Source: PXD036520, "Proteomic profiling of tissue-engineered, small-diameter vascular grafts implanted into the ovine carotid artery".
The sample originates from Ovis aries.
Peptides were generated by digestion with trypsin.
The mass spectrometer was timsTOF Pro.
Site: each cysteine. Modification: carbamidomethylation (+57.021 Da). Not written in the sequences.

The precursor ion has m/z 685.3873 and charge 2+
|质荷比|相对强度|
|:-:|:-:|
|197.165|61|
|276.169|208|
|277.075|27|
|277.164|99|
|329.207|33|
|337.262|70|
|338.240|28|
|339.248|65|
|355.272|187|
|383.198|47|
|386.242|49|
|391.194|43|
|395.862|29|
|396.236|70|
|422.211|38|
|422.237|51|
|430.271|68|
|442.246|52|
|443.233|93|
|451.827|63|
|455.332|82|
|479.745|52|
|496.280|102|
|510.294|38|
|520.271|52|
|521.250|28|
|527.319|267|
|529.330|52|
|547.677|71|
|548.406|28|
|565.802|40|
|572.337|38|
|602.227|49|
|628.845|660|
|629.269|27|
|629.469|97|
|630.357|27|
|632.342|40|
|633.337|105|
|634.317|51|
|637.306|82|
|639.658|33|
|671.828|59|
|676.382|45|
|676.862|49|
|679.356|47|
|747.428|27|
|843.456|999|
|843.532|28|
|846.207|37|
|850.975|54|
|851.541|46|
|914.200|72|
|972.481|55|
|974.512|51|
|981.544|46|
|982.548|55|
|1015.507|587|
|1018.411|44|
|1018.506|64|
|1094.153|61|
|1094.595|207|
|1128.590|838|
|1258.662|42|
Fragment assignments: 276.169 y2 | 337.262 b3-H2O | 338.240 b3-NH3 | 355.272 b3 | 391.194 y3 | 422.237 y7++ | 479.745 y8++ | 510.294 b5-NH3 | 527.319 b5 | 628.845 y11++ | 676.382 p-H2O++ | 843.456 y7 | 1015.507 y9 | 1128.590 y10
Proposed peptide: IKIGDPLLEDTR
How sure: confident, 99%
PTMs: none
Formula: C60H104N16O20
Theoretical neutral mass: 1368.7613 Da
Mass error: -0.9 ppm
Intensity explained: 59%
Cleavages seen: 7 of 11
Observed mass: 1368.760 Da
Order taken from the database: P6-E9, T11-R12